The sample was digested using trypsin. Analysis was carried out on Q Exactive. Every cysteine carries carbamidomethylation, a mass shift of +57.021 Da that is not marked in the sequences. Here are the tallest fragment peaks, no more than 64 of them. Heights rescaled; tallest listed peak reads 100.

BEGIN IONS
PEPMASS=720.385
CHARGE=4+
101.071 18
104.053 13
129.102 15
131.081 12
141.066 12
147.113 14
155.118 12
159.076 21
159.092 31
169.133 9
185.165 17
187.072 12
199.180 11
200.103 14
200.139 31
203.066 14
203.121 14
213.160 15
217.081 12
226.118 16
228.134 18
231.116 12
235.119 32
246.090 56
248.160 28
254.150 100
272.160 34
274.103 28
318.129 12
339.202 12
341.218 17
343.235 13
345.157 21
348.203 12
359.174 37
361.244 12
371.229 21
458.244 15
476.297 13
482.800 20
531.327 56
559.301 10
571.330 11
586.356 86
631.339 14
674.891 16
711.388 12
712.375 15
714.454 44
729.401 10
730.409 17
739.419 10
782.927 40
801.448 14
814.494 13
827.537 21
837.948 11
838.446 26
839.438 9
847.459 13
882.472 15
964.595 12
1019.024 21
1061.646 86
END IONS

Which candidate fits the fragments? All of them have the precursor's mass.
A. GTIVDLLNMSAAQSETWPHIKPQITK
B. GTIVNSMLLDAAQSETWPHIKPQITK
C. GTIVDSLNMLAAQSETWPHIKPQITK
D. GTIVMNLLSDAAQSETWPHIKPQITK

D

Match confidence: 99%
Ion assignments: imm Q at 101.07 | imm M at 104.05 | y1-H2O at 129.10 | a2 at 131.08 | b2-H2O at 141.07 | y1 at 147.11 | b2 at 159.08 | imm W at 159.09 | internal IV-CO at 185.17 | internal DA at 187.07 | internal AQ at 200.10 | internal NL-CO at 200.14 | internal SD at 203.07 | internal VM-CO at 203.12 | internal IV at 213.16 | internal SE at 217.08 | internal PQ at 226.12 | internal NL at 228.13 | internal VM at 231.12 | internal PH at 235.12 | internal MN at 246.09 | y2 at 248.16 | b3-H2O at 254.15 | b3 at 272.16 | internal SDA at 274.10 | internal SET at 318.13 | internal PQI at 339.20 | internal NLL at 341.22 | y3-H2O at 343.24 | internal VMN at 345.16 | internal PHI at 348.20 | internal MNL at 359.17 | y3 at 361.24 | b4 at 371.23 | internal IVMN at 458.24 | internal PHIK at 476.30 | y8++ at 482.80 | y9++ at 531.33 | y5 at 586.36 | y11++ at 674.89 | b7-H2O at 711.39 | b7-NH3 at 712.38 | y6 at 714.45 | b7 at 729.40 | y12-H2O++ at 730.41 | y12++ at 739.42 | y13++ at 782.93 | y7 at 827.54 | y14-H2O++ at 837.95 | y14-NH3++ at 838.45 | y15++ at 882.47 | y8 at 964.60 | y18++ at 1019.02 | y9 at 1061.65